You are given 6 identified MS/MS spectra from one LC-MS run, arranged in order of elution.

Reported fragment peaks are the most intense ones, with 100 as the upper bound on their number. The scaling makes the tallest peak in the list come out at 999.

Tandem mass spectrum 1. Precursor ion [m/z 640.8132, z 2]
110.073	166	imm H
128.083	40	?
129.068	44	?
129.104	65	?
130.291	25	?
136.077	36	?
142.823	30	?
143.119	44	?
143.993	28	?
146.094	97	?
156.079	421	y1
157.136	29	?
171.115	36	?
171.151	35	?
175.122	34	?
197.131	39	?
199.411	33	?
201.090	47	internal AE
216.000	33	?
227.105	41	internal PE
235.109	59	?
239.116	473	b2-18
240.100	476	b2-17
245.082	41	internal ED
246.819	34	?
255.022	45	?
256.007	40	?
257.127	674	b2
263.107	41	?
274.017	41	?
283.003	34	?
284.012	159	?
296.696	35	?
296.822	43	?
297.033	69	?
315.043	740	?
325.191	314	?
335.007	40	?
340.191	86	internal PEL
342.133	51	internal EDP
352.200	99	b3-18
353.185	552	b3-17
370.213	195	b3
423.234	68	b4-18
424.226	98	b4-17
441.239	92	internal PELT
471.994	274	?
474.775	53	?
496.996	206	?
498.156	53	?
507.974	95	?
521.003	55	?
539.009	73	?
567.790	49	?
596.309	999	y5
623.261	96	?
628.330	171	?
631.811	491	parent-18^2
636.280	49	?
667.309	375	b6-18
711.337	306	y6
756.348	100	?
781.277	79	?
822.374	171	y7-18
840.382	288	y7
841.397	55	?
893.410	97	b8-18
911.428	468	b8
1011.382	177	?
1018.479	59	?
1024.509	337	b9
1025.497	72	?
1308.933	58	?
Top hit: QQIAEDPELTH - high

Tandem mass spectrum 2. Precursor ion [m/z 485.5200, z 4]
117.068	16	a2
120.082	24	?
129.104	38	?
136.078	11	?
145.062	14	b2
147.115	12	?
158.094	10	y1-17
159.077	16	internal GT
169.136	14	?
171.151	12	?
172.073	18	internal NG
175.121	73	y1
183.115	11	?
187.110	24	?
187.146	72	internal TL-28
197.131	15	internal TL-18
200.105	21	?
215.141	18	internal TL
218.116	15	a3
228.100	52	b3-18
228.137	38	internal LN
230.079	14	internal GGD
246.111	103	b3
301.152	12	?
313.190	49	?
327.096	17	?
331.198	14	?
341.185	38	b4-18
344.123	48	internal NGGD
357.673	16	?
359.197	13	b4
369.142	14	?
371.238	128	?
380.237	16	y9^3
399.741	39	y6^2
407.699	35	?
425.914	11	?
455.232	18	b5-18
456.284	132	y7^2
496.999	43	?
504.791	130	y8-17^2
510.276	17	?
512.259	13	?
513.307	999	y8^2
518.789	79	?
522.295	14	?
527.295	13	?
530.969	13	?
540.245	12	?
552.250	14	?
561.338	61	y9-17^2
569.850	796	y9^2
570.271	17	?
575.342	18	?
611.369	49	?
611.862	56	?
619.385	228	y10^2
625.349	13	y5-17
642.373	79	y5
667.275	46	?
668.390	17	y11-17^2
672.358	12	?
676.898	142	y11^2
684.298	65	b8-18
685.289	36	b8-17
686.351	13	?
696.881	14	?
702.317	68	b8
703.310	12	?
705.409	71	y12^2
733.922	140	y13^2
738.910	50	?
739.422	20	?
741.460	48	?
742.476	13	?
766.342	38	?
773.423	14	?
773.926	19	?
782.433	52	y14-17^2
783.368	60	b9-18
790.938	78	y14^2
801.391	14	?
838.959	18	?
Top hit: SGTLNGGDVINLRPNKQR - high

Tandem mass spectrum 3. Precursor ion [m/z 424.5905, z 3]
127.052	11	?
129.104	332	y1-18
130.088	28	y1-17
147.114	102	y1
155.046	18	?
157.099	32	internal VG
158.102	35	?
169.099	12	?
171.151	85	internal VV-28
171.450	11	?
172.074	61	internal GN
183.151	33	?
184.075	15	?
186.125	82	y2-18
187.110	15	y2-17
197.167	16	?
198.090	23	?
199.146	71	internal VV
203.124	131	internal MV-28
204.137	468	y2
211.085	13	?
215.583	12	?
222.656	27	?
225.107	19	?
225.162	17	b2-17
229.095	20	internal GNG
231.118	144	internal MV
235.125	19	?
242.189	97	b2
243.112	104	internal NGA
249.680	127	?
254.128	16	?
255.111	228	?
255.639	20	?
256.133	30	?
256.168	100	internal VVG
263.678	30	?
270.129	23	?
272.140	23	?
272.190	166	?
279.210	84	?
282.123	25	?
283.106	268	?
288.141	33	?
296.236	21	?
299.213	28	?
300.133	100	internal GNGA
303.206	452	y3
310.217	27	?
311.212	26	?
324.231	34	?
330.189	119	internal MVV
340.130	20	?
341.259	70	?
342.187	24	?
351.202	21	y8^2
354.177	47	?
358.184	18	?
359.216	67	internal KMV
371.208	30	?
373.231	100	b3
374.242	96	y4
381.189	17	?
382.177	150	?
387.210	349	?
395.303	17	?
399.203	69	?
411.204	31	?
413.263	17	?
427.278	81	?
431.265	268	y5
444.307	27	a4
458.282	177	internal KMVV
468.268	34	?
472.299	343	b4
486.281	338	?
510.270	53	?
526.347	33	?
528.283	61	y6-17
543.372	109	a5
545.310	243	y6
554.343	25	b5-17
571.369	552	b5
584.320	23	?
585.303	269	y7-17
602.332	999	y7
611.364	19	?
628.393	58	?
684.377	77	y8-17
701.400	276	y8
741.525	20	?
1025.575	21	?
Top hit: IKMVVVGNGAVGK - high

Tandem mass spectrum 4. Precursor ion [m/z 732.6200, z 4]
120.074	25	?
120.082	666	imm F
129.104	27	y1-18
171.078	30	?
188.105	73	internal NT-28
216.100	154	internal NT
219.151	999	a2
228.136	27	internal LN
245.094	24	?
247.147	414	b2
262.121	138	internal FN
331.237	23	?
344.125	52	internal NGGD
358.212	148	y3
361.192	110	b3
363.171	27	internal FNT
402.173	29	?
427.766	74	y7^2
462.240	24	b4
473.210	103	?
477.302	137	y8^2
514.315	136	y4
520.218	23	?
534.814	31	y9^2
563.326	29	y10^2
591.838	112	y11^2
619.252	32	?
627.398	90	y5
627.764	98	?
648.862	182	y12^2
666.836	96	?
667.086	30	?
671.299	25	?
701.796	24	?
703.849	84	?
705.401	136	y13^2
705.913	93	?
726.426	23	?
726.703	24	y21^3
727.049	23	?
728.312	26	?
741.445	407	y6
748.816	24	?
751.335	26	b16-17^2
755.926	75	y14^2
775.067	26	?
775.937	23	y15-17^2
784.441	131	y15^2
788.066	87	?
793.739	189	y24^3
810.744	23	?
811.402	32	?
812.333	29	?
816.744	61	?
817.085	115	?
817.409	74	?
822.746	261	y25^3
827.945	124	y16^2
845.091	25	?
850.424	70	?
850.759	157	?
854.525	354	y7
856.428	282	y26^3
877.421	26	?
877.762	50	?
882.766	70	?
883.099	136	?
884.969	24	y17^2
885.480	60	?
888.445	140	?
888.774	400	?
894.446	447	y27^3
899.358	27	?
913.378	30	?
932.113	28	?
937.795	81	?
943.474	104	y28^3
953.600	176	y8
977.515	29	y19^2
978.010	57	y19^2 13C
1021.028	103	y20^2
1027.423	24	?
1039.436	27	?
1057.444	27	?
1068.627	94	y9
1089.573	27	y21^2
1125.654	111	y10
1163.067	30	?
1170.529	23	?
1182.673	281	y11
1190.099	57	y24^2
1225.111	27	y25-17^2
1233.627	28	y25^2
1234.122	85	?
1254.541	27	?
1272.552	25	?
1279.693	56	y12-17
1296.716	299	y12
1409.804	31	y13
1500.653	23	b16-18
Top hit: VFNTSGGSHSGQNSGTLNGGDVINLRPNK - high

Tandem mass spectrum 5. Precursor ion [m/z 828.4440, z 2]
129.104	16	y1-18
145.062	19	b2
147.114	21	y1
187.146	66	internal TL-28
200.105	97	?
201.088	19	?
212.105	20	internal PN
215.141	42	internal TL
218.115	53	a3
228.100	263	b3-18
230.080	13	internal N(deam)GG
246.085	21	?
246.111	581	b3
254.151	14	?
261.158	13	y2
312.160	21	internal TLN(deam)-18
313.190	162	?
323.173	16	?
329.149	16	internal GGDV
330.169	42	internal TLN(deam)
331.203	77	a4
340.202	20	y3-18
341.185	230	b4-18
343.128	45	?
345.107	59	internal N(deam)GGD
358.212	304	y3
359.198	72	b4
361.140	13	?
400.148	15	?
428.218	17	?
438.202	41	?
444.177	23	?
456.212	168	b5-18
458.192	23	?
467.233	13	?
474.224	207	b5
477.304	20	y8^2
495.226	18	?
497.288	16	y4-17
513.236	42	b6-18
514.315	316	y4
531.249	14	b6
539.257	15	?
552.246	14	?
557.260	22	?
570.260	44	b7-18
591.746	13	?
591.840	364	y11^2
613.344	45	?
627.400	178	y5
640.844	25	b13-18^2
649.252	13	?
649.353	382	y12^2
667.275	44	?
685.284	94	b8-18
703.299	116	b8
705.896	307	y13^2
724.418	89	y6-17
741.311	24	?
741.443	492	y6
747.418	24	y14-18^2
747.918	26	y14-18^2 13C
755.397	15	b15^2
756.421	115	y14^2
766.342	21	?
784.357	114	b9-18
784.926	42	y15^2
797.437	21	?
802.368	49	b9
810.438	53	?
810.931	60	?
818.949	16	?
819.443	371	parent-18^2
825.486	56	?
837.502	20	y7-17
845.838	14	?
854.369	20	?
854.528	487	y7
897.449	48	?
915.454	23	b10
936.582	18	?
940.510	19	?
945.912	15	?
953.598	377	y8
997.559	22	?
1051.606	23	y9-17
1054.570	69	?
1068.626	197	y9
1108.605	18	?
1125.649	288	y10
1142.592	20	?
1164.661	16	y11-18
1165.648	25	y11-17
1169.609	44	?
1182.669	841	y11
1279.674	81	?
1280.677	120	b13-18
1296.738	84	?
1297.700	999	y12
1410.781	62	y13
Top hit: SGTLN(deam)GGDVINLRPNK - high

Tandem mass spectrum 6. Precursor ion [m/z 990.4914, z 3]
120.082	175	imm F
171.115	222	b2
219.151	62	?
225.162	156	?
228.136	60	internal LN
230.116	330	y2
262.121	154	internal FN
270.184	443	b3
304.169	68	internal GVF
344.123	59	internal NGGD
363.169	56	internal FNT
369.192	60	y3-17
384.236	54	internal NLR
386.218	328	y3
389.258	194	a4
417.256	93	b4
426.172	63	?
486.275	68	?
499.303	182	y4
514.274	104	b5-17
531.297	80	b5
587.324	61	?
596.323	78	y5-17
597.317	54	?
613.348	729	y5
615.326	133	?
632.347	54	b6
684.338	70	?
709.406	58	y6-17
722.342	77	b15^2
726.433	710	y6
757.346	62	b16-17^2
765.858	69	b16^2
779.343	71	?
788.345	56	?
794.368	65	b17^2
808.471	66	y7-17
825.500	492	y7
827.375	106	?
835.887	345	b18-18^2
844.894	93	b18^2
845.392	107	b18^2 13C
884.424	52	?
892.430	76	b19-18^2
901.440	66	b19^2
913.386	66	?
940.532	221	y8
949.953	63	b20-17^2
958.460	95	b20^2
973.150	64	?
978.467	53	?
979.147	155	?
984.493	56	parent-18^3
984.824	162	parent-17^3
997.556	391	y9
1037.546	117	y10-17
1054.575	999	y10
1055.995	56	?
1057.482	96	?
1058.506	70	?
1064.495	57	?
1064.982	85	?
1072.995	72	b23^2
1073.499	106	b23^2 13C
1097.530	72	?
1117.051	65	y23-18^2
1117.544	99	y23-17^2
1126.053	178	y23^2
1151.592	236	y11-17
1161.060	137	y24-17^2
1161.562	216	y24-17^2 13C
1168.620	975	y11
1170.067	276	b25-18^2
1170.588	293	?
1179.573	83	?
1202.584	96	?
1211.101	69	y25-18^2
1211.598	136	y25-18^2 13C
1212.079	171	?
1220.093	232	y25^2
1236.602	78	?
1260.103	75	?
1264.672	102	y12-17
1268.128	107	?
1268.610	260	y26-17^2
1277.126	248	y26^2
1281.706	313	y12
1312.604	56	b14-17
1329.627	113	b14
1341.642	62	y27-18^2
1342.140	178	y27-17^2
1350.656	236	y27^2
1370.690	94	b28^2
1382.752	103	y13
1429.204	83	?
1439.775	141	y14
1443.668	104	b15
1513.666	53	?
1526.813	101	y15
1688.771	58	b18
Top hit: IGVFNTSGGSHSGQNSGTLNGGDVINLRPN - high

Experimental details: This one is from Homo sapiens. Acquired with HCD fragmentation.